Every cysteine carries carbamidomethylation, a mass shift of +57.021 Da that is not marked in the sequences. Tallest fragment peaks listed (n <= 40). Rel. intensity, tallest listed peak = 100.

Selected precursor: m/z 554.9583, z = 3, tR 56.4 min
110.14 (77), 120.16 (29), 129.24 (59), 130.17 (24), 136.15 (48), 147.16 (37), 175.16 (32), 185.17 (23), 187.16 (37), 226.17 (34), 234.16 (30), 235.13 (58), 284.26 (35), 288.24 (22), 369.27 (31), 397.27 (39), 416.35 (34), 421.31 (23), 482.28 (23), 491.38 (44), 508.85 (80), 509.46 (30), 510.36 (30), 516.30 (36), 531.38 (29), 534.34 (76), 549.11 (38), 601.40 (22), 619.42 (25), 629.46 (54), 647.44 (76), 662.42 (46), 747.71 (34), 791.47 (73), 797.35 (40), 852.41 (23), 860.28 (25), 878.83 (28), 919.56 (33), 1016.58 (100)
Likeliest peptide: HPADILPQEMDKLR (confidence 0.99)
Molecular formula: C72H119N21O22S
Calculated mass: 1661.8559 Da
Explained intensity: 52%
Bonds covered: 11 of 13
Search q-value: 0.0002
Fragment annotation:
110.14 77 H immonium
120.16 29 none
129.24 59 none
130.17 24 none
136.15 48 none
147.16 37 none
175.16 32 y1
185.17 23 none
187.16 37 none
226.17 34 none
234.16 30 none
235.13 58 b2
284.26 35 none
288.24 22 y2
369.27 31 none
397.27 39 none
416.35 34 y3
421.31 23 b4
482.28 23 none
491.38 44 none
508.85 80 y8++
509.46 30 none
510.36 30 none
516.30 36 b5-H2O
531.38 29 y4
534.34 76 b5
549.11 38 parent-H2O+++
601.40 22 none
619.42 25 a6
629.46 54 none
647.44 76 b6
662.42 46 y5
747.71 34 none
791.47 73 y6
797.35 40 none
852.41 23 none
860.28 25 none
878.83 28 none
919.56 33 y7
1016.58 100 y8

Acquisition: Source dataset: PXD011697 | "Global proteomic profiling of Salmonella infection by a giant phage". Experimental condition: organism: Salmonella enterica serovar Typhimurium; material: cells; medium: M9CA medium with glucose. Digestion: trypsin. The mass spectrometer was Orbitrap Fusion Lumos. Fragments were measured at unit resolution, so match them within 0.5 m/z.